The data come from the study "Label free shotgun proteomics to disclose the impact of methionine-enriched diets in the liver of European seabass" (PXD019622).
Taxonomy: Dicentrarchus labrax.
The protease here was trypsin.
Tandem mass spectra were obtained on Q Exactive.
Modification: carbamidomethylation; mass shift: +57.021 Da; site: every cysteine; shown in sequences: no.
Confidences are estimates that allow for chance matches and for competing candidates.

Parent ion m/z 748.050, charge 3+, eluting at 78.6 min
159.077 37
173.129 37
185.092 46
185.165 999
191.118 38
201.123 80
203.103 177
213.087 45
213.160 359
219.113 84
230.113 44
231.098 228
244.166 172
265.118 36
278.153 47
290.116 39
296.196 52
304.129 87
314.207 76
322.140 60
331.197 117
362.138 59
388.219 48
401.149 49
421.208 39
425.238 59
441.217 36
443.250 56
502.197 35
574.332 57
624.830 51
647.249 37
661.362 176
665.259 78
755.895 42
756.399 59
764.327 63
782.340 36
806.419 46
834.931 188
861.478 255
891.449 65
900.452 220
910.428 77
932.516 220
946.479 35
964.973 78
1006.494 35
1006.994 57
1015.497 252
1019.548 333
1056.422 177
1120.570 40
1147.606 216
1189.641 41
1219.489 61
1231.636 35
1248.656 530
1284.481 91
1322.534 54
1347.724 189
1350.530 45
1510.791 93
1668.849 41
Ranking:
#1 LVTEMGTYVTQSALSSSRPSK (confidence 0.99)
Mods: none | Molecular formula: C95H160N26O34S | Calculated mass: 2241.1311 Da | Intensity explained: 82% | Bonds covered: 15 of 20 | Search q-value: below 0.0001 | From protein: Coatomer subunit beta (copb1, A0A8C4H7M8) | Location: 514-534 | Measured neutral mass: 2241.128 Da
Marked peaks: 159.077 is int GT, 173.129 is int VT-CO, 185.092 is int PS, 185.165 is a(2), 201.123 is int VT, 203.103 is int TE-CO, 213.087 is int TE-H2O, 213.160 is b(2), 230.113 is int TQ, 231.098 is int TE, 265.118 is int TY, 290.116 is int MGT, 296.196 is b(3)-H2O, 304.129 is int GTY-H2O, 314.207 is b(3), 322.140 is int GTY, 331.197 is y(3), 362.138 is int TEM, 421.208 is int GTYV, 425.238 is b(4)-H2O, 443.250 is b(4), 574.332 is y(5), 624.830 is y(12)++, 661.362 is y(6), 755.895 is y(14)++, 756.399 is y(14)++ 13C, 806.419 is y(15)++, 834.931 is y(16)++, 861.478 is y(8), 891.449 is y(17)-H2O++, 900.452 is y(17)++, 932.516 is y(9), 964.973 is y(18)++, 1006.494 is y(19)-H2O++, 1006.994 is y(19)-H2O++ 13C, 1015.497 is y(19)++, 1019.548 is y(10), 1147.606 is y(11), 1231.636 is y(12)-NH3, 1248.656 is y(12), 1347.724 is y(13), 1510.791 is y(14), 1668.849 is y(16)